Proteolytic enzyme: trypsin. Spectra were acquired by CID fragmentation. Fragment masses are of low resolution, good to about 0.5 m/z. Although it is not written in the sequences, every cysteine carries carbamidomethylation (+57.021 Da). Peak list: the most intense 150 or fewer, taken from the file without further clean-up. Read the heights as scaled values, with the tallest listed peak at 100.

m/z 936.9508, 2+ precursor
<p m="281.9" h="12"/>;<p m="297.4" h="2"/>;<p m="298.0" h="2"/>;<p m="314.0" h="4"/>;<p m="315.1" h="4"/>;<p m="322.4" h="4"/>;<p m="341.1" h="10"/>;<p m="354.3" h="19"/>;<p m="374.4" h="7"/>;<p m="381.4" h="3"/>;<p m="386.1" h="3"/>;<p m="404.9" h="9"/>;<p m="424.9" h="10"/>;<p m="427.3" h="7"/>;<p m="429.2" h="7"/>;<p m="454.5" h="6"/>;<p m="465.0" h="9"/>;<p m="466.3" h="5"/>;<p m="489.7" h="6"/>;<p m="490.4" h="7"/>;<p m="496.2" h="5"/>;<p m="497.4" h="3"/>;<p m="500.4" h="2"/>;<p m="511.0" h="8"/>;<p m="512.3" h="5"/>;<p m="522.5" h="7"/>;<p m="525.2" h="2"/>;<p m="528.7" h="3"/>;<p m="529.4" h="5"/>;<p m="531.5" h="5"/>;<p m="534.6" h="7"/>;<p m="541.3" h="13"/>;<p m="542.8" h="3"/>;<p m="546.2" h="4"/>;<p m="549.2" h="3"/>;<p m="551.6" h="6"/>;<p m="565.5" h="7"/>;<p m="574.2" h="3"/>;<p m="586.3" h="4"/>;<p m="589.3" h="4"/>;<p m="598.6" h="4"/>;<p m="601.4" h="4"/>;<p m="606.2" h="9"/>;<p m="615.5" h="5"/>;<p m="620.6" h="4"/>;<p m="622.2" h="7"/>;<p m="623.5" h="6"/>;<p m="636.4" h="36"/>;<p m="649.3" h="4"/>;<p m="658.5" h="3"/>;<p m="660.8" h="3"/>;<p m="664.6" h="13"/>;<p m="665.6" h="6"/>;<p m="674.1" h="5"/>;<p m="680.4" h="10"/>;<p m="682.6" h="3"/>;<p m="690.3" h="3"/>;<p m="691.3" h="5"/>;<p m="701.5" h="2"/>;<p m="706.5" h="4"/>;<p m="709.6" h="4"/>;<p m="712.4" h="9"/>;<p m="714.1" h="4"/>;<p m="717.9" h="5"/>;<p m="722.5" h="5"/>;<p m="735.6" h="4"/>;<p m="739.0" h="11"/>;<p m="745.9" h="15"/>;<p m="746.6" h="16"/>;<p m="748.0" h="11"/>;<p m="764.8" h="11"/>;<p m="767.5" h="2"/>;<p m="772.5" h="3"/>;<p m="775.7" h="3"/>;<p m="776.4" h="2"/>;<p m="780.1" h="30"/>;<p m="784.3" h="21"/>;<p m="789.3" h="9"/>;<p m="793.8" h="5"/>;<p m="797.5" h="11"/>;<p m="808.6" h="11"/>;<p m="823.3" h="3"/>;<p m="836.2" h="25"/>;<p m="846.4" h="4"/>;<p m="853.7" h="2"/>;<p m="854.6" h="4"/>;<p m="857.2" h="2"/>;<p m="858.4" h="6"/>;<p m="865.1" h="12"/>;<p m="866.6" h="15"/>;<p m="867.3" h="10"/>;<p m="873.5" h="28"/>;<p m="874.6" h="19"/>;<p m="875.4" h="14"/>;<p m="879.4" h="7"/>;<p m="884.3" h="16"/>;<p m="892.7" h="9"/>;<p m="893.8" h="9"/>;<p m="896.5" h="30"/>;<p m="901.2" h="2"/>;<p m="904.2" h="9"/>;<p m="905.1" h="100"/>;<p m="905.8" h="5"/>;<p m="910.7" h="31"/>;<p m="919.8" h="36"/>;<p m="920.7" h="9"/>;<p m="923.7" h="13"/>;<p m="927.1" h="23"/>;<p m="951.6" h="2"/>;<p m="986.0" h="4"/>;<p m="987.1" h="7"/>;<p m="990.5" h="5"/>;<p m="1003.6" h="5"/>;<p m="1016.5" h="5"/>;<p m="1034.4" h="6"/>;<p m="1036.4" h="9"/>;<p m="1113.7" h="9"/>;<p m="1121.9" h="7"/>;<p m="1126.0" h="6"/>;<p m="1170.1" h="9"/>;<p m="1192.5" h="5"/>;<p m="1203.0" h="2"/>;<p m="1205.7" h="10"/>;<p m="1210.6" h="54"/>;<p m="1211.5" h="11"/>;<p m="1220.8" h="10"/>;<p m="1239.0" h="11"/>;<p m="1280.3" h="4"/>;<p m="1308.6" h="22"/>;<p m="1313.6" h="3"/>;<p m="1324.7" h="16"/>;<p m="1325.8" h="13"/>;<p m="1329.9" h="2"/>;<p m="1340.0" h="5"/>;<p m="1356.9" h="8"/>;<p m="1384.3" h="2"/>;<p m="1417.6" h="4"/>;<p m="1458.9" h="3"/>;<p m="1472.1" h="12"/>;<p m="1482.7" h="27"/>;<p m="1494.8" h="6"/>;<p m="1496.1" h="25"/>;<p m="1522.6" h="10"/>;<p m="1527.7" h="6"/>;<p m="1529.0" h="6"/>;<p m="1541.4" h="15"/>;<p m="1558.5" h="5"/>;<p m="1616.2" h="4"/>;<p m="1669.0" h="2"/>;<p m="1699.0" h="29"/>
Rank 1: SQVSM(ox)NPYNTVFDAKR
Conf.: 0.99
PTMs: oxidation on M5 | Calculated mass: 1871.8836 Da | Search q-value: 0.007 | Order not shown by the fragments: S1-V3, S4-M5, Y8-T10, F12-K15
Identified fragments:
mz,ion
636.4,y5
735.6,y6
1113.7,y9
1210.6,y10
1324.7,y11
780.1,y13++
549.2,b5
1699.0,b15
1482.7,b13-NH3
1211.5,y10 M+1
1325.8,y11 M+1